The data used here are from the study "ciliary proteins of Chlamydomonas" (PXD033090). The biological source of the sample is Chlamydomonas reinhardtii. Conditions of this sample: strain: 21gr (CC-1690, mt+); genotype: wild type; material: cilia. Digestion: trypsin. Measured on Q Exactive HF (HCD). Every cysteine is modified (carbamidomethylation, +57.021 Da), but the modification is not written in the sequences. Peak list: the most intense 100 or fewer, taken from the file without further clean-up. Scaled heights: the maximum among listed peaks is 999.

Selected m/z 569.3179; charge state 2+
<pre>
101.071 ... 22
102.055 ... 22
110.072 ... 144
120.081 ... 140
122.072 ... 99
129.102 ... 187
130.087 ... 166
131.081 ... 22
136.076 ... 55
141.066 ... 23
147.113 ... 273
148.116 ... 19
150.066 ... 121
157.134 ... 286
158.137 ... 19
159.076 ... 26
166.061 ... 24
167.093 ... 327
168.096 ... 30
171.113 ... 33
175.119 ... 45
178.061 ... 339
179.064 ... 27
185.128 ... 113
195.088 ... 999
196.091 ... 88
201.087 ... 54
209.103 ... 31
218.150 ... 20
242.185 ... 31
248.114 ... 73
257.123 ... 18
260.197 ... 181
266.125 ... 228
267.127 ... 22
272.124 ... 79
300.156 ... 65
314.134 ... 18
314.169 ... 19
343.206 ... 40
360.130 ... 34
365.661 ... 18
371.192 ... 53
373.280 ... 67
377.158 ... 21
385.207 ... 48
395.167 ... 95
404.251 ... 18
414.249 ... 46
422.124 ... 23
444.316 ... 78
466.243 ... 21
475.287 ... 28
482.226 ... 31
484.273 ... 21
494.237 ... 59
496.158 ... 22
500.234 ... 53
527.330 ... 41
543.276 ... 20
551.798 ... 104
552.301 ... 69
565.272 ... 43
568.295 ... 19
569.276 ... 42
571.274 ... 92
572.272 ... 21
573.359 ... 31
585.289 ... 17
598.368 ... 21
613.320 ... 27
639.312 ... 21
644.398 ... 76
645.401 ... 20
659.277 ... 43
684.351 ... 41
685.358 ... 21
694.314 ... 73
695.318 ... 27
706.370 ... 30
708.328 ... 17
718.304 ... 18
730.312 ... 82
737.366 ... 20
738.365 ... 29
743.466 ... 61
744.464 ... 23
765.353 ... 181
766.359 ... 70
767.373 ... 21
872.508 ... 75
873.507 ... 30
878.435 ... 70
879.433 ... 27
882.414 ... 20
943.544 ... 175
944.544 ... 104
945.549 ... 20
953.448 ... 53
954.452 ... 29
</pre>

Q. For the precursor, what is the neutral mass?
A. Multiplying (m/z − 1.00728) by 2 gives a neutral mass of 1136.621 Da.

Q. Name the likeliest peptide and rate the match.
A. GHAEVAEALLK - 0.99

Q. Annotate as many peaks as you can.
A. b(2) (195.088), a(2) (167.093), internal-AL-CO (157.134), y(1) (147.113), b(3) (266.125), y(1)-H2O (129.102), b(8) (765.353), y(2) (260.197), y(9) (943.544), y(1)-NH3 (130.087), H immonium (110.072), internal-AL (185.128), y(9) 13C (944.544), b(4) (395.167), b(2) 13C (196.091), internal-AEA (272.124), y(4) (444.316), y(6) (644.398), y(8) (872.508), b(7) (694.314), b(3)-H2O (248.114), b(9) (878.435), b(8) 13C (766.359), y(3) (373.280), internal-AEV (300.156), y(7) (743.466), b(5) (494.237), internal-AE (201.087), internal-AEVA (371.192), internal-AEAL (385.207), b(6) (565.272), internal-VA (171.113), y(5) (573.359), internal-HA (209.103), y(2)-H2O (242.185), a(2) 13C (168.096), y(8) 13C (873.507), b(7) 13C (695.318), b(9) 13C (879.433), y(7) 13C (744.464), E immonium (102.055), b(3) 13C (267.127), a(5) (466.243), b(4)-H2O (377.158), y(9) 13C2 (945.549), y(6) 13C (645.401), y(1) 13C (148.116), internal-AL-CO 13C (158.137), internal-EAL (314.169)

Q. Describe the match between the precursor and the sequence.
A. Calculated m/z 569.3168 implies an error of +2.0 ppm.

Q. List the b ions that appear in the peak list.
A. b2, b3, b4, b5, b6, b7, b8 and b9.